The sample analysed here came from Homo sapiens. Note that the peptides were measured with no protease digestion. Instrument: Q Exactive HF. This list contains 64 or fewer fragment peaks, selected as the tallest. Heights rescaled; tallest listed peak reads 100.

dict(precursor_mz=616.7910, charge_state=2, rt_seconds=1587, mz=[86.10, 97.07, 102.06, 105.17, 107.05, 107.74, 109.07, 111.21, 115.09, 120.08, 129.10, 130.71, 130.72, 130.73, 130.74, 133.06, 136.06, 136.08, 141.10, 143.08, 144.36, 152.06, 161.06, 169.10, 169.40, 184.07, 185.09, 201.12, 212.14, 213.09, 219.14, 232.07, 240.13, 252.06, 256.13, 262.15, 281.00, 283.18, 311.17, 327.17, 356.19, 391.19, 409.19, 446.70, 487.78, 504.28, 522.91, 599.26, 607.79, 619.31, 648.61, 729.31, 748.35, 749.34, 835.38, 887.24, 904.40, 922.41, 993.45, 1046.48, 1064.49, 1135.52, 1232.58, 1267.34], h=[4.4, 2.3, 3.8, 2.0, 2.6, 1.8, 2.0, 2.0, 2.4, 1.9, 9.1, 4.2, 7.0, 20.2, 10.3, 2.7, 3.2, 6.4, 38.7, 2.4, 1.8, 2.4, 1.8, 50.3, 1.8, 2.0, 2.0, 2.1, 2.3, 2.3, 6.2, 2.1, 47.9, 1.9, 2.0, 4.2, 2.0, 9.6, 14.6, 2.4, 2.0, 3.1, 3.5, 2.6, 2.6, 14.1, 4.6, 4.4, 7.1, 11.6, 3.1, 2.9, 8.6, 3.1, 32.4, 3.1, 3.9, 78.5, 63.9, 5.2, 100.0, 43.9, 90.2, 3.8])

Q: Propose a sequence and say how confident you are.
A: PAAASSEDIERS 0.99

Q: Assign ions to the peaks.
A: immonium L/I 86.10, immonium E 102.06, internal-AA-CO 115.09, a2 141.10, internal-AA 143.08, b2 169.10, a3 212.14, b3 240.13, y2 262.15, a4 283.18, b4 311.17, y3 391.19, y7-H2O 2+ 409.19, y4 504.28, precursor-H2O 2+ 607.79, y5 619.31, b8 729.31, y6 748.35, y7 835.38, y8-H2O 904.40, y8 922.41, y9 993.45, y10-H2O 1046.48, y10 1064.49, y11 1135.52, precursor 1232.58

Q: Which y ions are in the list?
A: y2, y3, y4, y5, y6, y7, y8, y9, y10 and y11.